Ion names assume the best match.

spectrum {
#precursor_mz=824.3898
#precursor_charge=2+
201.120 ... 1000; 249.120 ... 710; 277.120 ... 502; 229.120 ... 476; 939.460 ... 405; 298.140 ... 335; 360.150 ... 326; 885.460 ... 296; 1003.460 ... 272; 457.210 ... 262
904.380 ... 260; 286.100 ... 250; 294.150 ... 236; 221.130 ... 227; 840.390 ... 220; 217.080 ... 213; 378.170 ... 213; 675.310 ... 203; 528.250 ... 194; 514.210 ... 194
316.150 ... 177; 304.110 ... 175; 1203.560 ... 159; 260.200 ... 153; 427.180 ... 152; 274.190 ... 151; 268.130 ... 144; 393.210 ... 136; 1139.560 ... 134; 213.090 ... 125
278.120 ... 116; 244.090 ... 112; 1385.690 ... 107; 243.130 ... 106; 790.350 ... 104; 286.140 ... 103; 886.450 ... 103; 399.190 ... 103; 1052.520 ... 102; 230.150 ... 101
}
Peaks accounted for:
201.120: a2
277.120: y2-NH3
229.120: b2
939.460: y8-CH4SO
298.140: b3-H2O
1003.460: y8
457.210: y3
904.380: y7
294.150: y2
840.390: y7-CH4SO
217.080: internal SE
675.310: y5
528.250: y4
514.210: b5-H2O
316.150: b3
1203.560: y10
427.180: b4-H2O
790.350: y6
230.150: y2-CH4SO
Rank 1: DLSESIVNDFAYM(ox)K
Probability correct: 90%
Formula: C72H110N16O26S
Theoretical neutral mass: 1646.7498 Da
Error: +9.3 ppm
Share of listed intensity explained: 58%
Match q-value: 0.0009
Organism: Rattus norvegicus
Observed mass: 1646.765 Da
Cleavage: one end was not made by the enzyme

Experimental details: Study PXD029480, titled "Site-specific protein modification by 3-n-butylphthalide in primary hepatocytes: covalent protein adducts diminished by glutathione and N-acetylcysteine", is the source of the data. Sample from Rattus norvegicus. Digestion of the proteins employed trypsin. The instrument used was Q Exactive HF-X.